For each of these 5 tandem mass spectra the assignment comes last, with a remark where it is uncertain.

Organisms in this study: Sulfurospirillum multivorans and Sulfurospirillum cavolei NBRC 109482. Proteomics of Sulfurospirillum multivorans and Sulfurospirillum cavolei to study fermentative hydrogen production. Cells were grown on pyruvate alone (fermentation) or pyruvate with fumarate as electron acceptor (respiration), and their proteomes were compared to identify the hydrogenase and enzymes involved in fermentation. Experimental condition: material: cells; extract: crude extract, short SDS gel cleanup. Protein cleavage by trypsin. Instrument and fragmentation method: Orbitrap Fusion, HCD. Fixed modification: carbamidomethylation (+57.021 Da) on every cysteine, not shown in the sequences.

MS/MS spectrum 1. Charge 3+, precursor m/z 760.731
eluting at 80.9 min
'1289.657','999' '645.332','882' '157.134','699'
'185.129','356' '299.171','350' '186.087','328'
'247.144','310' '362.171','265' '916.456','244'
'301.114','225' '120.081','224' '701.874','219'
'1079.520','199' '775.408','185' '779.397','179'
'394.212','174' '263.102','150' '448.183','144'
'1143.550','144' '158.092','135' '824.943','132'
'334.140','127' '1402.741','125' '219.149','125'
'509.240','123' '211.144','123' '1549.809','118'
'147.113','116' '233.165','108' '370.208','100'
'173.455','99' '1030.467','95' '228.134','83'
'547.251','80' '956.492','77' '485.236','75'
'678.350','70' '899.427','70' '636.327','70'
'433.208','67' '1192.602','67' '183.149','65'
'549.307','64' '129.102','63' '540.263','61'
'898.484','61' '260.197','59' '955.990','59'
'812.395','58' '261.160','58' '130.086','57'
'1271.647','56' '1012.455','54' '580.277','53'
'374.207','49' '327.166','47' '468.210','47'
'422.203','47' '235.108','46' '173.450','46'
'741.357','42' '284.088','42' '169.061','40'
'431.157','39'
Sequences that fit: {"ALNADFVFLPLYHTEASMIK": "99%"}
Theoretical neutral mass: 2279.1660 Da
Source protein: Branched-chain amino acid binding protein, LivJ-like (SMUL_2131, A0AA86AN70)
Protein's organism: Sulfurospirillum multivorans
Assigned peaks:
Imm-F: 120.081
y1-H2O: 129.102
y1-NH3: 130.086
y1: 147.113
a2: 157.134
internal NA-CO: 158.092
internal LP-CO: 183.149
b2: 185.129
internal NA: 186.087
internal LP: 211.144
internal FV-CO: 219.149
internal LN: 228.134
internal FL-CO: 233.165
internal DF-CO: 235.108
internal FV: 247.144
y2: 260.197
internal FL: 261.160
internal DF: 263.102
b3: 299.171
internal NAD: 301.114
internal ADF: 334.140
internal DFV: 362.171
b4: 370.208
y3-NH3: 374.207
internal FVF: 394.212
internal ADFV: 433.208
internal NADF: 448.183
b5-NH3: 468.210
b5: 485.236
internal DFVF: 509.240
y9^2: 540.263
y5: 549.307
y11-H2O^2: 636.327
y11^2: 645.332
y6: 678.350
y12^2: 701.874
internal PLYHTE: 741.357
y13^2: 775.408
y7: 779.397
y14^2: 824.943
y15^2: 898.484
y8-NH3: 899.427
y8: 916.456
y16^2: 955.990
y16^2 iso1: 956.492
y9: 1079.520
y10: 1192.602
y11-H2O: 1271.647
y11: 1289.657
y12: 1402.741
y13: 1549.809

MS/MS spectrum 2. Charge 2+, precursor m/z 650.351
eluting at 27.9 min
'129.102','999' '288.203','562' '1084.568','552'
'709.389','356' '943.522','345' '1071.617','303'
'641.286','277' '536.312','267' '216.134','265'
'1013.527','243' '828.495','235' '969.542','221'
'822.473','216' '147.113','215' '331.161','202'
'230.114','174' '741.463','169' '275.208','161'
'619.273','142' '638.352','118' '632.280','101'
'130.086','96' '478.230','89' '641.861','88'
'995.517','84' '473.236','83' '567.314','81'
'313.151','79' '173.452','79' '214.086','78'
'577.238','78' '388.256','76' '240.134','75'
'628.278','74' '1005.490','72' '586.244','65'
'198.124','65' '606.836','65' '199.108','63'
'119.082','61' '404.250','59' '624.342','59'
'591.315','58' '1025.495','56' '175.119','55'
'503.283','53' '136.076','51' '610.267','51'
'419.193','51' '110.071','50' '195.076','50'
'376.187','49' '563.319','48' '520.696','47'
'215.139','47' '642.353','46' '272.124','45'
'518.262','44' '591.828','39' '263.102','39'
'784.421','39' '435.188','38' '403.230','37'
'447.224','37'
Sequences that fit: {"SKDFIAAYEKK": "99%"}
Theoretical neutral mass: 1298.6871 Da
Source protein: Branched-chain amino acid binding protein, LivJ-like (SMUL_2131, A0AA86AN70)
Protein's organism: Sulfurospirillum multivorans
Assigned peaks:
y1-H2O: 129.102
y1-NH3: 130.086
Imm-Y: 136.076
y1: 147.113
b2-H2O: 198.124
b2-NH3: 199.108
b2: 216.134
y2: 275.208
b3-H2O: 313.151
b3: 331.161
internal DFI: 376.187
y7-NH3^2: 403.230
y3: 404.250
internal AAYE: 435.188
internal DFIA: 447.224
b4: 478.230
a5: 563.319
y4: 567.314
b5: 591.315
y10^2: 606.836
y5: 638.352
y6: 709.389
y7: 822.473
y8: 969.542
b9: 1025.495
y9: 1084.568
Further peaks fit a co-eluting peptide: TQKDSPLKDLR/2 at m/z 650.86, with y1 175.119, b2 230.114, y2 288.203, b4 473.236, y6 741.463, y7 828.495, y8 943.522, b9 1013.527, y9 1071.617

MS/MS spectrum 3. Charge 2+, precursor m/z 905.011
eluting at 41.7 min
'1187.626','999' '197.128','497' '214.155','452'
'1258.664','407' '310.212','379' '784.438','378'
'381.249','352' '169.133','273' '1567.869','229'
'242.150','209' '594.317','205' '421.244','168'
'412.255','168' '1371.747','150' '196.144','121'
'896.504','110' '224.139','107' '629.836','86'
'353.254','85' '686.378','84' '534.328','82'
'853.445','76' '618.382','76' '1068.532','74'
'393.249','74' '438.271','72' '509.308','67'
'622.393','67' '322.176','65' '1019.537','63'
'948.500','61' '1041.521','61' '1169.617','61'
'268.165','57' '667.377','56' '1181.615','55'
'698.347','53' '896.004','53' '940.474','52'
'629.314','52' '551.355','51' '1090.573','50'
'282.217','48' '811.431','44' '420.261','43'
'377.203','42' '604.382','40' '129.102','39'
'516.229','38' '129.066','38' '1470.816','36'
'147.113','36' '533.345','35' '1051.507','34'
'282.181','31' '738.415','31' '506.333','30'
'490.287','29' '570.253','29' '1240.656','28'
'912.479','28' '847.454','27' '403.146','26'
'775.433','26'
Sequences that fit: {"QIPVIAPAATNDKLTEK": "99%"}
Theoretical neutral mass: 1808.0044 Da
Source protein: Branched-chain amino acid binding protein, LivJ-like (SMUL_2131, A0AA86AN70)
Protein's organism: Sulfurospirillum multivorans
Assigned peaks:
y1-H2O: 129.102
y1: 147.113
internal PV-CO: 169.133
internal PV: 197.128
a2: 214.155
b2-H2O: 224.139
b2: 242.150
internal IAP: 282.181
internal IPV: 310.212
b3-NH3: 322.176
y3: 377.203
internal PVIA: 381.249
b4-H2O: 420.261
b4-NH3: 421.244
b4: 438.271
y4: 490.287
b5-H2O: 533.345
b5-NH3: 534.328
b5: 551.355
internal PAATND: 570.253
y11^2: 594.317
b6-H2O: 604.382
y5: 618.382
b6: 622.393
y12^2: 629.836
y13^2: 686.378
y15-H2O^2: 775.433
y15^2: 784.438
y7: 847.454
prec-H2O^2: 896.004
prec-NH3^2: 896.504
y8: 948.500
y9: 1019.537
y10: 1090.573
y11-H2O: 1169.617
y11: 1187.626
y12-H2O: 1240.656
y12: 1258.664
y13: 1371.747
y14: 1470.816
y15: 1567.869

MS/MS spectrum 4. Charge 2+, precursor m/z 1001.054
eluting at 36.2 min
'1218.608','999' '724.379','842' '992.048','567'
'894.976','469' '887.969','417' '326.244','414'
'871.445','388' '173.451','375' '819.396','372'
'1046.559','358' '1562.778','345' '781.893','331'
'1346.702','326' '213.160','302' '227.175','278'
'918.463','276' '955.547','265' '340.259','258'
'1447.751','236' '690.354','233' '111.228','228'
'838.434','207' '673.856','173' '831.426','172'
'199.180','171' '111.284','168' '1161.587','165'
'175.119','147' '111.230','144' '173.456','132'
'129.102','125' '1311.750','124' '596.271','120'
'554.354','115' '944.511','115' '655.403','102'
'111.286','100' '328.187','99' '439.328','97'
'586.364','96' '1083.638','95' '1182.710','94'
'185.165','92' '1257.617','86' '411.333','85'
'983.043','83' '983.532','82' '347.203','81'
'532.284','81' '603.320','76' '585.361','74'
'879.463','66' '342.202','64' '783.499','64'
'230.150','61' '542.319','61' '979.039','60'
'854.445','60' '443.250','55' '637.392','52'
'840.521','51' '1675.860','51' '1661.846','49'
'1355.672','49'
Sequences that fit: {"LVLIDTKGDKVESANAATR": "55%", "LILVDTKGDKVESANAATR": "35%"}
More than one sequence is compatible with the scan.
Assigned peaks (best match):
y1: 175.119
a2: 185.165
internal LI-CO: 199.180
b2: 213.160
internal LI: 227.175
internal TK: 230.150
b3: 326.244
internal LID: 342.202
y3: 347.203
a4: 411.333
b4: 439.328
internal LIDT: 443.250
y5: 532.284
b10^2: 542.319
b5: 554.354
y6: 603.320
b6-H2O: 637.392
b6: 655.403
y13^2: 673.856
y7: 690.354
y14^2: 724.379
y15^2: 781.893
b7: 783.499
y8: 819.396
y16^2: 838.434
b8: 840.521
y17^2: 894.976
y9: 918.463
y18^2: 944.511
b9: 955.547
prec-H2O^2: 992.048
y10: 1046.559
b10: 1083.638
y11: 1161.587
b11: 1182.710
y12: 1218.608
b12: 1311.750
y13: 1346.702
y14: 1447.751
y15: 1562.778
y16: 1675.860

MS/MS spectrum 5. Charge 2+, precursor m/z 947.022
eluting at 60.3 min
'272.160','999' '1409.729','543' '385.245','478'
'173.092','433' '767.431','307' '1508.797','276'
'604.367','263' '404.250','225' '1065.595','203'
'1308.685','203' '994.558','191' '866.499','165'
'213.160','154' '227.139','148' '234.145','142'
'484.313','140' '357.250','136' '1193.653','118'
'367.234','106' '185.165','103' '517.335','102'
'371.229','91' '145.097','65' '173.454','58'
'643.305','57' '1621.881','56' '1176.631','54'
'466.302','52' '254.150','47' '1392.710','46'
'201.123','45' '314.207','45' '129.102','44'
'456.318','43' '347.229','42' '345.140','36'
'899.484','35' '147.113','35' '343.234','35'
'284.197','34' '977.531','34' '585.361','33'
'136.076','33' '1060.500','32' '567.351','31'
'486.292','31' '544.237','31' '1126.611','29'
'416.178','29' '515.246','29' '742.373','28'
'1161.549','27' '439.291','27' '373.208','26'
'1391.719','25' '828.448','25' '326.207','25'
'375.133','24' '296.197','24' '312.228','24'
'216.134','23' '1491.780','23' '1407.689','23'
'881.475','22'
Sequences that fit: {"TAVIVTDQAQVYSLGLSK": "99%"}
Theoretical neutral mass: 1892.0255 Da
Source protein: Branched-chain amino acid binding protein, LivJ-like (SMUL_2131, A0AA86AN70)
Protein's organism: Sulfurospirillum multivorans
Assigned peaks:
y1-H2O: 129.102
Imm-Y: 136.076
a2: 145.097
y1: 147.113
b2: 173.092
internal VI-CO: 185.165
internal VT: 201.123
internal VI: 213.160
y2-H2O: 216.134
y2: 234.145
b3-H2O: 254.150
b3: 272.160
internal AVI: 284.197
internal IVT-H2O: 296.197
internal VIV: 312.228
internal IVT: 314.207
internal TDQ: 345.140
y3: 347.229
a4: 357.250
b4-H2O: 367.234
internal SLGL: 371.229
b4: 385.245
y4: 404.250
internal TDQA: 416.178
a5: 456.318
b5-H2O: 466.302
b5: 484.313
y5: 517.335
b6-H2O: 567.351
b6: 585.361
y6: 604.367
y7: 767.431
b8: 828.448
y8: 866.499
b9-H2O: 881.475
b9: 899.484
y9-NH3: 977.531
y9: 994.558
y10: 1065.595
b11: 1126.611
y11-NH3: 1176.631
y11: 1193.653
y12: 1308.685
y13-H2O: 1391.719
y13-NH3: 1392.710
y13: 1409.729
y14-NH3: 1491.780
y14: 1508.797
y15: 1621.881